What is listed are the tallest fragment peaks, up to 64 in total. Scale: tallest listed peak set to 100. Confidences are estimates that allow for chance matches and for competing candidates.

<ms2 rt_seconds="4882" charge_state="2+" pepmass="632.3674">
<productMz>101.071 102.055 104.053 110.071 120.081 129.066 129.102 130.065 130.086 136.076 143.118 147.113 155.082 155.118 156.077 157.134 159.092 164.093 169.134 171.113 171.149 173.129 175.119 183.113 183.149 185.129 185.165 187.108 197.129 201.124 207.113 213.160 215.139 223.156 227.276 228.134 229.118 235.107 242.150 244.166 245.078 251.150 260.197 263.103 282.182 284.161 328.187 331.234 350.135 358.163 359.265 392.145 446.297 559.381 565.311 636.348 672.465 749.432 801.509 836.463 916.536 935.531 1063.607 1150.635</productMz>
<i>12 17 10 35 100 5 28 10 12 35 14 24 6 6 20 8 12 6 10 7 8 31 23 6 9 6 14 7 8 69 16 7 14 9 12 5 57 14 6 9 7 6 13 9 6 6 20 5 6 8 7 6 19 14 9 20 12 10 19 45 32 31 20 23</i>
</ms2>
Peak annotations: 102.055 -> E immonium; 120.081 -> F immonium; 129.102 -> y1-H2O; 130.086 -> y1-NH3; 147.113 -> y1; 173.129 -> a2; 183.113 -> b2-H2O; 201.124 -> b2; 260.197 -> y2; 350.135 -> int(SFD); 358.163 -> int(DEL); 359.265 -> y3; 392.145 -> int(FDE); 446.297 -> y4; 559.381 -> y5; 672.465 -> y6; 801.509 -> y7; 916.536 -> y8; 1063.607 -> y9; 1150.635 -> y10
Best hit: LSFDELLSVLK
Estimated confidence: confident, 99%
Mods: none
Molecular formula: C59H98N12O18
Intensity explained: 44%
Bond coverage: 10 of 10
Order not fixed by the main ion series: none

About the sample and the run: Proteins were proteolysed with trypsin. Fragmentation used: HCD.